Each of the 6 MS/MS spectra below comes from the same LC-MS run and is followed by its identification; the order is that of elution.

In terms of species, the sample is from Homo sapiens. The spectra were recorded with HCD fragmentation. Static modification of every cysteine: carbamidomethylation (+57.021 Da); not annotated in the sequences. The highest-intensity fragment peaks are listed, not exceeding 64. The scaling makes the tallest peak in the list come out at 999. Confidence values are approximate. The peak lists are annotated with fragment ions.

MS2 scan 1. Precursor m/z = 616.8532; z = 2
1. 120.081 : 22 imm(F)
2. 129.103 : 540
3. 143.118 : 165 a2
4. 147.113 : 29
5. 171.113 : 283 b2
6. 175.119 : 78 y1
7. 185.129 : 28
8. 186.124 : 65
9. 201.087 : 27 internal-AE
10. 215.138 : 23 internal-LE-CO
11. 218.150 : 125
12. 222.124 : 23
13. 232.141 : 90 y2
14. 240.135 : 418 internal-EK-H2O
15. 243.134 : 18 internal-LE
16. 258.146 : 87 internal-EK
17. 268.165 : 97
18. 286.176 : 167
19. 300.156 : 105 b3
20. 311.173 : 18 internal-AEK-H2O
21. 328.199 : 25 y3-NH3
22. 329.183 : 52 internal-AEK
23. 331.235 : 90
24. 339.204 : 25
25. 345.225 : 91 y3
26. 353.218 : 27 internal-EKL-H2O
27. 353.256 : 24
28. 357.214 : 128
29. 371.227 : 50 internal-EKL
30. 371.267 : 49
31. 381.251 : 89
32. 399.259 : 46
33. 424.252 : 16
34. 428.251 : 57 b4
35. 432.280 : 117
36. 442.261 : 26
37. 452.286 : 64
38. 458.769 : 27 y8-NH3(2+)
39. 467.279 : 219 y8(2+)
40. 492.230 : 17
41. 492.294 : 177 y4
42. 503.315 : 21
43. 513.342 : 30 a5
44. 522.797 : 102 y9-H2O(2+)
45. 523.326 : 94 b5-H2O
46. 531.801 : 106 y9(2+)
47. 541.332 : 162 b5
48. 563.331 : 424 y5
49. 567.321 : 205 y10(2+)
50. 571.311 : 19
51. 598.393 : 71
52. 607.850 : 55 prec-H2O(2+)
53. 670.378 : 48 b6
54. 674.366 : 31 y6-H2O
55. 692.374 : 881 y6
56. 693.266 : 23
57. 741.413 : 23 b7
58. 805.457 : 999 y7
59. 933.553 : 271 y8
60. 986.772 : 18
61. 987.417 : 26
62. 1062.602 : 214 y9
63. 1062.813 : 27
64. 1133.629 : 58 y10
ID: VAEKLEAFLGR, confident
Precursor mass error: -0.5 ppm
Species: Homo sapiens
Observed mass: 1231.692 Da
Stretches of unproven order: none

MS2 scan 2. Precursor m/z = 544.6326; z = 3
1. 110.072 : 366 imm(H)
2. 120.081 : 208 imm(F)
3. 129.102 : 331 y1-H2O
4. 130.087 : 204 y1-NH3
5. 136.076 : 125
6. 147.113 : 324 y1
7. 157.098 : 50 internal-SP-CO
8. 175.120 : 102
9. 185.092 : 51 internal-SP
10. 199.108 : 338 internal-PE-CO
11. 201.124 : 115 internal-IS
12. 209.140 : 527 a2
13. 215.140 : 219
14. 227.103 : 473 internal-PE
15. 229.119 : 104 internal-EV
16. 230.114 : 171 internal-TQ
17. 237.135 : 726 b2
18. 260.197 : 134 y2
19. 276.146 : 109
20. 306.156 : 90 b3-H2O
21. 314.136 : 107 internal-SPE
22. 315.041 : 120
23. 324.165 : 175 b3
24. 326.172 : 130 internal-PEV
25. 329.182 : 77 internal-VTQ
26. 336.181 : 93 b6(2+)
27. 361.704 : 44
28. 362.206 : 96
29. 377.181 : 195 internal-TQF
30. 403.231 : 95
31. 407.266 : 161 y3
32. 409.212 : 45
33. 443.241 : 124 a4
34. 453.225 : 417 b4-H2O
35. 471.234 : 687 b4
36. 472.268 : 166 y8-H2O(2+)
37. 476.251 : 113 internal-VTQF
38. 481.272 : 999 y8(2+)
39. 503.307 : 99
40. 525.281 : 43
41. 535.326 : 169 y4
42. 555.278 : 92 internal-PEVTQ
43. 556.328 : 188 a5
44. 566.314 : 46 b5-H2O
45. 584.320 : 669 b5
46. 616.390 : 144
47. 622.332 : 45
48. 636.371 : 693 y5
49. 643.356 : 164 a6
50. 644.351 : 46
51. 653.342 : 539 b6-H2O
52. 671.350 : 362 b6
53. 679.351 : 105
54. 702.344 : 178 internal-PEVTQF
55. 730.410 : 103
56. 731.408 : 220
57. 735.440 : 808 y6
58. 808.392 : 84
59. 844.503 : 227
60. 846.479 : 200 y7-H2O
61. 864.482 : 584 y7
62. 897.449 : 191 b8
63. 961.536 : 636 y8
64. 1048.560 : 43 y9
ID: HVSFISPEVTQFIK, confident
Precursor mass error: +2.5 ppm
Species: Homo sapiens
Observed mass: 1630.876 Da
Stretches of unproven order: H1-V2

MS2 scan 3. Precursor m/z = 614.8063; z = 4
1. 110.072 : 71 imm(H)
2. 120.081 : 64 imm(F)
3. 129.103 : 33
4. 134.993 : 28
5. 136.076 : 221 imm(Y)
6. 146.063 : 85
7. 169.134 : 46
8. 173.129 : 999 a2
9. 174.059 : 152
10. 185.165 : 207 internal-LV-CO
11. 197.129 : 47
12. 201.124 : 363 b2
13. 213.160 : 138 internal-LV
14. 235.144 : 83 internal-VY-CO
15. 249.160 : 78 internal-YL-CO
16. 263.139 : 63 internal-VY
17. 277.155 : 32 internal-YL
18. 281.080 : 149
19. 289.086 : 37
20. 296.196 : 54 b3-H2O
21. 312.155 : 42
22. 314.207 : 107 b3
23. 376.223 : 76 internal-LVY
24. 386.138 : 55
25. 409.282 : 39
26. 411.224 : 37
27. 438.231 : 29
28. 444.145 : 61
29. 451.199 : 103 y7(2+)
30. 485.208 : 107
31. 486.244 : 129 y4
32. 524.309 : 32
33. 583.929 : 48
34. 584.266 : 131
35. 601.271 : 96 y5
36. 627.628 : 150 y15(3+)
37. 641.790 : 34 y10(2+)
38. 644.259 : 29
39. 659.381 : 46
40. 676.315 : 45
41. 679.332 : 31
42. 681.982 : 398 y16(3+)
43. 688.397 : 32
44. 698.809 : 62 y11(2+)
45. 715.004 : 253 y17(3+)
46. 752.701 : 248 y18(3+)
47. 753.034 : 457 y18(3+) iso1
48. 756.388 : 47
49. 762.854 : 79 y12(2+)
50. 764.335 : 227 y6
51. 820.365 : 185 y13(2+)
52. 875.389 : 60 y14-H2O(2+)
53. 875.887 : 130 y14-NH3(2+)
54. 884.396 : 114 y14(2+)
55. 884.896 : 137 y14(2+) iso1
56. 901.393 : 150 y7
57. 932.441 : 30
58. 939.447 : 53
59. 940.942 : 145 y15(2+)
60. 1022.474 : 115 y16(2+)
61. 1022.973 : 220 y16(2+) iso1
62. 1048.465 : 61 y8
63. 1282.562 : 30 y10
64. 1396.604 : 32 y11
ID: SLLVYLQDKNSFFHYDSHSR, confident
Precursor mass error: +1.6 ppm
Species: Homo sapiens
Observed mass: 2455.196 Da
Stretches of unproven order: S1-L2, S11-F12, S17-R20

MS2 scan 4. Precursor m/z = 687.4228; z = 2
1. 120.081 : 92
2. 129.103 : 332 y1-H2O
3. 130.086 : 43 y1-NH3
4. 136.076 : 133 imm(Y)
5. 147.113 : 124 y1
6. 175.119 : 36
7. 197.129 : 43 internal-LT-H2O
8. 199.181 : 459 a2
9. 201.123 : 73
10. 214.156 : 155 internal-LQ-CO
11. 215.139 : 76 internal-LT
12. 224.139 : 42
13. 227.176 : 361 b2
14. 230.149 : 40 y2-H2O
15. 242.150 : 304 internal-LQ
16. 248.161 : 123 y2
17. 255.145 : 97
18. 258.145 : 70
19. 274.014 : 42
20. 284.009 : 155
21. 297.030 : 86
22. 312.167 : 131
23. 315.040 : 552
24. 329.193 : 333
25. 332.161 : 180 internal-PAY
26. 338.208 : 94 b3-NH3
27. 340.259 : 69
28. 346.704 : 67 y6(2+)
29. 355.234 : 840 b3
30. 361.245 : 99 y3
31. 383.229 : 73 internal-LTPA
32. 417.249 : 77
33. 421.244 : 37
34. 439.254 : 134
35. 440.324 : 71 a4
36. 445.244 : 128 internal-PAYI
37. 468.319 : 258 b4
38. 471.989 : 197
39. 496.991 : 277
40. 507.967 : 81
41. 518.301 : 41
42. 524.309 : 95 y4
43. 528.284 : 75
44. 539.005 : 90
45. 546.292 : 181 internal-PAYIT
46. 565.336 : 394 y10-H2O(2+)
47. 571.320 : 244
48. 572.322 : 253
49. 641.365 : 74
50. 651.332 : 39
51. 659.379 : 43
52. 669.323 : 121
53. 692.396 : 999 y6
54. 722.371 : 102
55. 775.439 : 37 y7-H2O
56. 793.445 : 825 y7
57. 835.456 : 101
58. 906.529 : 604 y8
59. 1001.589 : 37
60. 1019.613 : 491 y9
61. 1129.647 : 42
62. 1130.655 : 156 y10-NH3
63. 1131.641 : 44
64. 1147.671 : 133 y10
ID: LLQLLTPAYITK, confident
Precursor mass error: -1.4 ppm
Species: Homo sapiens
Observed mass: 1372.831 Da
Stretches of unproven order: P7-A8

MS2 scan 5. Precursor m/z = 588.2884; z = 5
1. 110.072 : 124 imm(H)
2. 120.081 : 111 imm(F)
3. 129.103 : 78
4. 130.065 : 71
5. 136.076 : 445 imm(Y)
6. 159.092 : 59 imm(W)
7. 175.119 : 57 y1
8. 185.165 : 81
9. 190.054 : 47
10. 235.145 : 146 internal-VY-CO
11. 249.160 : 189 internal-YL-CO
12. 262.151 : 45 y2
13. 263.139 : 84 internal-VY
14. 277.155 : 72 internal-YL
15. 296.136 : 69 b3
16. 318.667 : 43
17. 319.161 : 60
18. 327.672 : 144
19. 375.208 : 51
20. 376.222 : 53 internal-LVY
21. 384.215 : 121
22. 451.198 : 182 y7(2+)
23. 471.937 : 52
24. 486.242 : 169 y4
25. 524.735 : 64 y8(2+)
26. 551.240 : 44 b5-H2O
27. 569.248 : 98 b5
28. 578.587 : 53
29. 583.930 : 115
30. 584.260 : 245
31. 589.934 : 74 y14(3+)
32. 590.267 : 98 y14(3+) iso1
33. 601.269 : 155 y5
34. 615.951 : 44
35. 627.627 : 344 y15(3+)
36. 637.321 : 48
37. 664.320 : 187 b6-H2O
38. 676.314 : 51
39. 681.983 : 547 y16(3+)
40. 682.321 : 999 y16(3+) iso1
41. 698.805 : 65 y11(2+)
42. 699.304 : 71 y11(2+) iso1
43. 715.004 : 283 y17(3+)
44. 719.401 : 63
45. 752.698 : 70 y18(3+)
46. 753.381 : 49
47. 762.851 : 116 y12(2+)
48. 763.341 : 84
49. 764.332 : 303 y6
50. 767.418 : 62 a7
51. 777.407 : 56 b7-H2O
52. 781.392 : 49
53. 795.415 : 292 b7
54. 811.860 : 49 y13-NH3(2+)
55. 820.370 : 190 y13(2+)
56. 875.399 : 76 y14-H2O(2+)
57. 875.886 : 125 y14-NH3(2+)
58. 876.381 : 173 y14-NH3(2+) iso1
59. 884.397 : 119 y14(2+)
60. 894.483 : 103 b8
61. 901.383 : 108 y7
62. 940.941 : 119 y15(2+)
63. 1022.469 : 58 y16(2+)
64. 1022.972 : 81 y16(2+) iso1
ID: GTHWSLLVYLQDKNSFFHYDSHSR, confident
Precursor mass error: +2.1 ppm
Species: Homo sapiens
Observed mass: 2936.406 Da
Stretches of unproven order: G1-H3, W4-S5, N14-F16, S21-H22

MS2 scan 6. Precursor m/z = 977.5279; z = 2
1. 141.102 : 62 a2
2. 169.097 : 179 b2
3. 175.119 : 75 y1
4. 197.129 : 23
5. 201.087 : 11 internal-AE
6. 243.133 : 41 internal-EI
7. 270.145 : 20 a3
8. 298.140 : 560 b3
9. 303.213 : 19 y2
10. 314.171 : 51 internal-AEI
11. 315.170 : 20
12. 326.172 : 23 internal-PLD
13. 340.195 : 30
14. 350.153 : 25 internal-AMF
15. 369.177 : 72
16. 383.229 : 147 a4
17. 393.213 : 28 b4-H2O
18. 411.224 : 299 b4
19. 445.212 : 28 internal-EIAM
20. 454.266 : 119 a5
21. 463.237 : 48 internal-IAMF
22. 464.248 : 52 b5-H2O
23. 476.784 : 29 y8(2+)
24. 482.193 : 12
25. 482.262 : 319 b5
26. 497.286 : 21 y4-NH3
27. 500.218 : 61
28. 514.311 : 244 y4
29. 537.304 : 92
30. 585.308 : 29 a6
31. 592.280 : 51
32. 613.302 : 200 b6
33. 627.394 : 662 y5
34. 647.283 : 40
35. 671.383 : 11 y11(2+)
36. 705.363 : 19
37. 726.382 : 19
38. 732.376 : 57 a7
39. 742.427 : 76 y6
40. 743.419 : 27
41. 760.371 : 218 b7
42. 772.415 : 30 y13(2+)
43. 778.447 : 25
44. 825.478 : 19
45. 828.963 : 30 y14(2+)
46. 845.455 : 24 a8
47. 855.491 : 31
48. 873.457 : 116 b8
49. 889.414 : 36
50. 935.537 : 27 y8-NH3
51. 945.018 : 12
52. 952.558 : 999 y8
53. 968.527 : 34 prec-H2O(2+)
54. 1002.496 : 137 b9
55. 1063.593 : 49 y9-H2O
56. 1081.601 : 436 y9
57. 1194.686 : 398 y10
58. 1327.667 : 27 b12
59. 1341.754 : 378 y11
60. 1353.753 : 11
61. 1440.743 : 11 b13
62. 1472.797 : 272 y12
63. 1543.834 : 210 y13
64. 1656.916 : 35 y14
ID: PAEIAMFLEPLDLPNKR, confident
Precursor mass error: +1.0 ppm
Species: Homo sapiens
Observed mass: 1953.041 Da
Stretches of unproven order: P1-A2, P10-L11, P14-N15